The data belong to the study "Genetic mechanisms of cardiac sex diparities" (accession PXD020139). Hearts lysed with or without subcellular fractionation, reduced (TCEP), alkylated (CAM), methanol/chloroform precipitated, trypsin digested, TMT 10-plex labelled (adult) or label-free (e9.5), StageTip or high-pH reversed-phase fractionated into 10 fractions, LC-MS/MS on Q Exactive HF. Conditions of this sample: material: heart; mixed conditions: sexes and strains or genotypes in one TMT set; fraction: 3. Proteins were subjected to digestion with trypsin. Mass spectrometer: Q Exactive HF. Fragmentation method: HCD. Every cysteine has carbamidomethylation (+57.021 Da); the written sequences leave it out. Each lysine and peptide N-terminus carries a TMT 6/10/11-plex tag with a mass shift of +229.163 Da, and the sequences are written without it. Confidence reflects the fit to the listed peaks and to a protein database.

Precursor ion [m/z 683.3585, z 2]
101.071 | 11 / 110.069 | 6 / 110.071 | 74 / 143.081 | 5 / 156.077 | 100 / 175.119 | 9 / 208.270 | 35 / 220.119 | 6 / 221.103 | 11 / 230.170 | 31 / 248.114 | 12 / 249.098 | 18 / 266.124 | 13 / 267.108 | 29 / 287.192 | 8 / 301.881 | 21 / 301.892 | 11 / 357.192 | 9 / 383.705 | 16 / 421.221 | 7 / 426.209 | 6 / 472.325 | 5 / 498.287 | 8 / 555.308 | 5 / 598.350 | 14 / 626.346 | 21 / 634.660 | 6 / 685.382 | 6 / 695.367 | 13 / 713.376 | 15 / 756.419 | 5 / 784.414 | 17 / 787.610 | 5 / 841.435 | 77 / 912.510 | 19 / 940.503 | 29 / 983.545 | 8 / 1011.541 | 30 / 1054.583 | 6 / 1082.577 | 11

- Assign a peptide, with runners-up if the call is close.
  GPNGASAGVAAQH (confident, 99%)

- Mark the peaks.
  y(1) at 156.077, b(8) at 841.435, immonium H at 110.071, whole tag at 230.170, b(10) at 1011.541, y(2)-17 at 267.108, b(9) at 940.503, b(5) at 626.346, a(9) at 912.510, b(7) at 784.414, b(6) at 713.376, a(5) at 598.350, b(6)-18 at 695.367, y(2)-18 at 266.124, b(11) at 1082.577, immonium Q at 101.071, b(3) at 498.287, b(1) at 287.192, a(10) at 983.545, a(6) at 685.382, a(11) at 1054.583, y(4) at 426.209, b(4) at 555.308, internal AA at 143.081, a(7) at 756.419

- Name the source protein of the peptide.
  Pyruvate dehydrogenase E1 component subunit beta, mitochondrial (Pdhb, Q9D051), residues 146 to 158.

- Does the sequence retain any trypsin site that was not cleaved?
  None present.